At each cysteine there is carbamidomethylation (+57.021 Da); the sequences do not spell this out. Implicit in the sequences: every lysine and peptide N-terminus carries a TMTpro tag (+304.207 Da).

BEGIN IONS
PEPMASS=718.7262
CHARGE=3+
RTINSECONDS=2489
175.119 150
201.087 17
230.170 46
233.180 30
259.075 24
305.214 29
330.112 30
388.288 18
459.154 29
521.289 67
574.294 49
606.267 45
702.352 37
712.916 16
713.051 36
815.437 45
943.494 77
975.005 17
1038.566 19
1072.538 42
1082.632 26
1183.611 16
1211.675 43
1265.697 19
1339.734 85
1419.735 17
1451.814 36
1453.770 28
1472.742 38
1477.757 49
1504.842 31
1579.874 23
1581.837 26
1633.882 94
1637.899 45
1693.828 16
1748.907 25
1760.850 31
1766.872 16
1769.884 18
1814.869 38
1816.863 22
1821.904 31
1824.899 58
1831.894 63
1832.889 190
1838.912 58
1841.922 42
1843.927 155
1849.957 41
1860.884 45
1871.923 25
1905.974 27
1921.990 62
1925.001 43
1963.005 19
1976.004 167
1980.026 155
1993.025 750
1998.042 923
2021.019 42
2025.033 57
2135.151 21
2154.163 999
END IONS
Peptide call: TN(deam)EKEQLQGLNDR
How sure: very high
Modifications: deamidation on N2
Precursor error: -0.3 ppm
Explained intensity: 34%
Cleavages seen: 10 of 12
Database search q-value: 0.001
Source protein: Alpha-internexin (Ina, P23565)
Precursor neutral mass: 2153.157 Da
Order not fixed by the main ion series: L10-D12
Annotation: 2154.163 -> precursor | 175.119 -> y1 | 1633.882 -> y11 | 1339.734 -> b6 | 943.494 -> y8 | 521.289 -> b2 | 574.294 -> y5 | 1637.899 -> b9 | 815.437 -> y7 | 1211.675 -> b5 | 1072.538 -> y9 | 702.352 -> y6 | 713.051 -> precursor-NH3 3+ | 1504.842 -> y10 | 305.214 -> tag ion | 1082.632 -> b4 | 1748.907 -> y12

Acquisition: The material is from Rattus norvegicus. The sample: material: hippocampus; time: young adult (8 weeks old at start); tmt mix: ethanol gavage and water gavage rats; fraction: 16. Peptides were generated by digestion with trypsin. Run on Q Exactive HF.